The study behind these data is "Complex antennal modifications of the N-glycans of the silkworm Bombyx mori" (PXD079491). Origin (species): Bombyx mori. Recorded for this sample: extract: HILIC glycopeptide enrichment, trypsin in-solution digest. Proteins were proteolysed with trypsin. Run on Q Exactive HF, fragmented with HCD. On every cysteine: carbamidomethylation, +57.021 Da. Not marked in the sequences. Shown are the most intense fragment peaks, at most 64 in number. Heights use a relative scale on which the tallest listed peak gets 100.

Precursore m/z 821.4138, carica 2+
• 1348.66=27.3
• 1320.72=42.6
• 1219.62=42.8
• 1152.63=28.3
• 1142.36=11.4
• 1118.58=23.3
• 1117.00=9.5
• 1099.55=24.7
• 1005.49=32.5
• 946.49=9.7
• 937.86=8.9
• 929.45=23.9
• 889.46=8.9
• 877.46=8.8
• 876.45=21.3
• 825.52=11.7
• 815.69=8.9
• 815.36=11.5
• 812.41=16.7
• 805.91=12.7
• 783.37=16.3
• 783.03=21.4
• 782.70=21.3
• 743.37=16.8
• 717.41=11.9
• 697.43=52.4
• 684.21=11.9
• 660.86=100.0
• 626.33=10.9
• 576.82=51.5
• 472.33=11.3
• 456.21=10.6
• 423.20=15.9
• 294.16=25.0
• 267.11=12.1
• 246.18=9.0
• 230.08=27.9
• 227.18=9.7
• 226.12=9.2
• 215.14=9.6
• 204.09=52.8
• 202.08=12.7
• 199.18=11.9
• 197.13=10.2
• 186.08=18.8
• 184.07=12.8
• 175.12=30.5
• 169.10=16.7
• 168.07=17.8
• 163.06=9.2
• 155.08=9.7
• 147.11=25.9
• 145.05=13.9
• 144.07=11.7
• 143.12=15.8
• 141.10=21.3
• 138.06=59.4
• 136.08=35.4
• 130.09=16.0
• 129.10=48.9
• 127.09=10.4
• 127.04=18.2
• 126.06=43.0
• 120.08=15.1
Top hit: VGHETIESSDDAILR
Estimated confidence: 99%
Mods: none | Molecular formula: C68H112N20O27 | Precursor mass error: +7.6 ppm | Explained intensity: 23% | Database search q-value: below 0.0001 | Residues whose order the peaks leave open: V1-G2, S8-D11, A12-L14
Peak labels:
- 129.10: a2
- 175.12: y1
- 294.16: b3
- 423.20: b4
- 472.33: y4
- 743.37: y13(2+)
- 812.41: precursor-18(2+)
- 876.45: y8
- 1005.49: y9
- 1118.58: y10
- 1219.62: y11
- 1348.66: y12